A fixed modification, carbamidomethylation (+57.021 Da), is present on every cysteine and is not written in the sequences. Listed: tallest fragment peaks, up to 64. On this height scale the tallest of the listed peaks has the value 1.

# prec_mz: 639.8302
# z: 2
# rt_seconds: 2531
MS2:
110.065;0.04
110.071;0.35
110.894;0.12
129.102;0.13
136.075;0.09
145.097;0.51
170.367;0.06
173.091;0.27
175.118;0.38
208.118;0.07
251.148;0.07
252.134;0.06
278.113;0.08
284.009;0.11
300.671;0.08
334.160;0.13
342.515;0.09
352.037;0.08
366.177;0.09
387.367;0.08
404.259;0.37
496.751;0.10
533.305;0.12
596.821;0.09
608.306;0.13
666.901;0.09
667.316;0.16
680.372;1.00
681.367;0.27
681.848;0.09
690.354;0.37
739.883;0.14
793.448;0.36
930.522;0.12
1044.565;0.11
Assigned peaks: 110.07 = imm(H), 136.08 = imm(Y), 175.12 = y1, 251.15 = HL internal, 278.11 = YN internal, 404.26 = y3, 533.31 = y4, 680.37 = y5, 793.45 = y6, 930.52 = y7, 1044.57 = y8
Peptide matches:
- AYNHLFETKR [0.99]
Precursor mass error: -4.6 ppm | Intensity explained: 48% | Cleavages seen: 7 of 9 | Protein's organism: Homo sapiens | Measured neutral mass: 1277.646 Da | Stretches of unproven order: A1-Y2, T8-K9

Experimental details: The sample derives from Homo sapiens. Ions fragmented via HCD.